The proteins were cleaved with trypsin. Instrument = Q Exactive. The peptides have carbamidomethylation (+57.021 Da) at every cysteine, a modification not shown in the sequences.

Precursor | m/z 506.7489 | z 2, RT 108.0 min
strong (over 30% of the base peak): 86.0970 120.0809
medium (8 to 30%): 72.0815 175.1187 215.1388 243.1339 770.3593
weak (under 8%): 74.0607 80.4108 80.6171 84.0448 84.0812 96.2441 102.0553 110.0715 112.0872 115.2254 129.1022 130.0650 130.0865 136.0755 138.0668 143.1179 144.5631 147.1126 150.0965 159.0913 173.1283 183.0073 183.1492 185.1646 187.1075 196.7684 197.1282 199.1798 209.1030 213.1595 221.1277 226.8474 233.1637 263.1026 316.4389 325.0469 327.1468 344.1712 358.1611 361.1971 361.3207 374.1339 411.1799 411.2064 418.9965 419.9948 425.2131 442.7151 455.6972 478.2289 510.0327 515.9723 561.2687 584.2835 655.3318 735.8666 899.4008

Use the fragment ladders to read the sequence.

A neutral mass of 1011.483 Da follows from the precursor at m/z 506.7489 with charge 2+.

y series read C-terminus first; origin at water plus a proton (19.018):
y1 175.1187: +156.1009 = R
y2 361.1971: +186.0784 = W
y4 655.3318: +294.1347 = perhaps F + F
y5 770.3593: +115.0275 = D
y6 899.4008: +129.0415 = E
The whole peptide (MH+) lies 113.09 above the last y ion, matching L/I

b series, N-terminal end first, starting from the mass of a proton (1.007):
b2 243.1339: +242.1266 = tentatively E + L/I, or K + N, order unknown
b3 358.1611: +115.0272 = D

Combined: LED[gap 294.1347]WR. These steps give only the mass of each gap. L stands for leucine or isoleucine, which have the same mass.

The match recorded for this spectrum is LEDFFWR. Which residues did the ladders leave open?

Gap 294.1347 -> FF (294.137)
The whole peptide comes to 1011.481 Da, against 1011.483 measured.

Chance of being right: 99%
Fragment matches:
175.1187  y1
361.1971  y2
655.3318  y4
770.3593  y5
899.4008  y6
243.1339  b2
358.1611  b3
344.1712  y2-NH3
215.1388  a2
263.1026  int. DF
84.0448  Imm-E-H2O
86.0970  Imm-L/I
102.0553  Imm-E
112.0872  Imm-R-NH3
120.0809  Imm-F
159.0913  Imm-W